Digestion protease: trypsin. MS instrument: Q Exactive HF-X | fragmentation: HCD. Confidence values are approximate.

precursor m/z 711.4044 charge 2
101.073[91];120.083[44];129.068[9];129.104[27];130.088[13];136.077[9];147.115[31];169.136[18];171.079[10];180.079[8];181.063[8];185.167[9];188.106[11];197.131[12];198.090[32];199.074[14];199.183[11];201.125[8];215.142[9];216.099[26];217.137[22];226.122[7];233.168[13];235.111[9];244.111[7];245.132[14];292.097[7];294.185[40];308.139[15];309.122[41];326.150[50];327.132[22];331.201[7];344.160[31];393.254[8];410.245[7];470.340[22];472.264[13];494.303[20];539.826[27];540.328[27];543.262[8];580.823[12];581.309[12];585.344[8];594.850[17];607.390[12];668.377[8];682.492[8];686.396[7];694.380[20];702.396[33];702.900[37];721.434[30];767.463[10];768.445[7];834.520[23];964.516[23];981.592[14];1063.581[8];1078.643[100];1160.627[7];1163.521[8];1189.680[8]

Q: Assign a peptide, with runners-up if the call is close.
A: QSQPFLNLTVFK, 99%

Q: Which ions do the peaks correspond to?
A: 101.073 a_1 | 120.083 imm. F | 129.104 y_1-18 | 130.088 y_1-17 | 147.115 y_1 | 188.106 a_2 | 197.131 internal LT-18 | 198.090 b_2-18 | 199.074 b_2-17 | 201.125 internal TV | 215.142 internal LT | 216.099 b_2 | 217.137 internal PF-28 | 226.122 internal QP | 245.132 internal PF | 294.185 y_2 | 326.150 b_3-18 | 327.132 b_3-17 | 344.160 b_3 | 393.254 y_3 | 472.264 internal PFLN | 494.303 y_4 | 539.826 y_9^2 | 540.328 y_9^2+i | 585.344 internal PFLNL | 594.850 y_10-18^2 | 607.390 y_5 | 686.396 internal PFLNLT | 702.396 p-18^2 | 702.900 p-18^2+i | 721.434 y_6 | 834.520 y_7 | 981.592 y_8 | 1078.643 y_9 | 1189.680 y_10-17

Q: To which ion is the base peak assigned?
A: That's y_9 at m/z 1078.643, in other words the last 9 residues (PFLNLTVFK), charge 1+.

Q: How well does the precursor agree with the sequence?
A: The calculated m/z is 711.3930, so the error is +16.0 ppm.

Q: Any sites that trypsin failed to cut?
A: It has none.